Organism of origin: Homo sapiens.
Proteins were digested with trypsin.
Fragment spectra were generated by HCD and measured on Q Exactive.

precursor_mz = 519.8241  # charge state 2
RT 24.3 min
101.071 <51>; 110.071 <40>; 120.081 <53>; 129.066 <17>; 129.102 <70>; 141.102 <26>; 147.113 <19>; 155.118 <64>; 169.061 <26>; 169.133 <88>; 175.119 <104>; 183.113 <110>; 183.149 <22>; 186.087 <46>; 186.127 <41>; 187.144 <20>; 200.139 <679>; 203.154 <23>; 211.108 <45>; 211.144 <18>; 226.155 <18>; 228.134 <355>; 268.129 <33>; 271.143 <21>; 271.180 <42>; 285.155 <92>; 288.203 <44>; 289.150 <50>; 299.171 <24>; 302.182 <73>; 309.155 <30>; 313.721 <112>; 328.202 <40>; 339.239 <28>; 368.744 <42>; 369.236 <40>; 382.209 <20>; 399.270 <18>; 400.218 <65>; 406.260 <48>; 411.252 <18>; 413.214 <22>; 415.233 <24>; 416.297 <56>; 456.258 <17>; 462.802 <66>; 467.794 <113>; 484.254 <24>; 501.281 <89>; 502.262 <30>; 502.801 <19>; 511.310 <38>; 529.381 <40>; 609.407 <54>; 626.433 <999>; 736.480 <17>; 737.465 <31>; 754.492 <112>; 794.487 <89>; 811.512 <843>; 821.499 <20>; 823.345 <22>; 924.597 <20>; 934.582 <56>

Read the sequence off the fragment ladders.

With a charge of 2+, the precursor at m/z 519.8241 amounts to 1037.634 Da as a neutral molecule.

y-ion series, C-terminus onward, starting at 19.018 (water plus a proton):
y1 175.119: +156.101 = R
y2 288.203: +113.084 = L/I
y3 416.297: +128.094 = K
y4 529.381: +113.084 = L/I
y5 626.433: +97.052 = P
y6 754.492: +128.059 = Q
y7 811.512: +57.020 = G
y8 924.597: +113.085 = L/I
Remaining mass between the last y ion and MH+: 114.04 = N

b ladder from the N-terminus, baseline proton = 1.007:
b2 228.134: +227.127 = tentatively A + R, or L/I + N, or Q + V, order unknown
b3 285.155: +57.021 = G
b4 413.214: +128.059 = Q

NLGQPIKIR, calculated mass 1037.635 Da, is the peptide that was matched. The steps do not tell L from I, so the letters chosen there are not shown by the ladders.

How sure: secure
Annotated peaks: 175.119 [y1] | 288.203 [y2] | 416.297 [y3] | 529.381 [y4] | 626.433 [y5] | 313.721 [y5 2+] | 754.492 [y6] | 811.512 [y7] | 406.260 [y7 2+] | 924.597 [y8] | 462.802 [y8 2+] | 228.134 [b2] | 285.155 [b3] | 413.214 [b4] | 399.270 [y3-NH3] | 609.407 [y5-NH3] | 737.465 [y6-NH3] | 369.236 [y6-NH3 2+] | 794.487 [y7-NH3] | 211.108 [b2-NH3] | 268.129 [b3-NH3] | 200.139 [a2] | 511.310 [precursor-NH3 2+] | 183.149 [internal PI-CO] | 186.087 [internal GQ] | 211.144 [internal PI] | 299.171 [internal LGQ] | 339.239 [internal PIK] | 101.071 [imm Q]